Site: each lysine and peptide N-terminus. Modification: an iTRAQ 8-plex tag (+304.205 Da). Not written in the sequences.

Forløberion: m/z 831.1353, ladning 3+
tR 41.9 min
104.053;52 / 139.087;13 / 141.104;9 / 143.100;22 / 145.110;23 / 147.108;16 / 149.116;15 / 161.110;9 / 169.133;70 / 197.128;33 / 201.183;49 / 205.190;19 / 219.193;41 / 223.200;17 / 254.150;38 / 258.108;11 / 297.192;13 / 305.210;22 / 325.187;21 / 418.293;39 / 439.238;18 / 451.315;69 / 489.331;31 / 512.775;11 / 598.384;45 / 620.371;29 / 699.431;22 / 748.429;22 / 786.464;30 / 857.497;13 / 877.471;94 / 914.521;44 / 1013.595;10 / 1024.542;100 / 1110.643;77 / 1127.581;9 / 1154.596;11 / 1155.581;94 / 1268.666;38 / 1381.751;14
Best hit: LAMQEFMILPVGASTFK (prob. 0.99)
Modifications: only the fixed ones; Theoretical neutral mass: 2490.3840 Da; Error: +0.0 ppm; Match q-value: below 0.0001; Precursor neutral mass: 2490.384 Da
Identified fragments:
104.053;52 [imm M] / 139.087;13 [unknown] / 141.104;9 [unknown] / 143.100;22 [unknown] / 145.110;23 [unknown] / 147.108;16 [unknown] / 149.116;15 [unknown] / 161.110;9 [unknown] / 169.133;70 [internal PV-CO] / 197.128;33 [internal PV] / 201.183;49 [unknown] / 205.190;19 [unknown] / 219.193;41 [unknown] / 223.200;17 [unknown] / 254.150;38 [internal PVG] / 258.108;11 [internal QE] / 297.192;13 [unknown] / 305.210;22 [tag ion] / 325.187;21 [internal PVGA] / 418.293;39 [b1+] / 439.238;18 [unknown] / 451.315;69 [y1+] / 489.331;31 [b2+] / 512.775;11 [unknown] / 598.384;45 [y2+] / 620.371;29 [b3+] / 699.431;22 [y3+] / 748.429;22 [b4+] / 786.464;30 [y4+] / 857.497;13 [y5+] / 877.471;94 [b5+] / 914.521;44 [y6+] / 1013.595;10 [y7+] / 1024.542;100 [b6+] / 1110.643;77 [y8+] / 1127.581;9 [a7+] / 1154.596;11 [unknown] / 1155.581;94 [b7+] / 1268.666;38 [b8+] / 1381.751;14 [b9+]

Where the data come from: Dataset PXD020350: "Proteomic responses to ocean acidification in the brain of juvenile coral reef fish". Sample organism: Acanthochromis polyacanthus. The sample: material: whole brain; time: juvenile, 5 weeks old; extract: protein, tryptic peptides, SCX fractionated; mixed channels: control and elevated CO2 (short-term, long-term, inter-generational) for sensitive and tolerant parental phenotypes. The enzyme used for digestion was trypsin. The spectra were recorded on Q Exactive HF.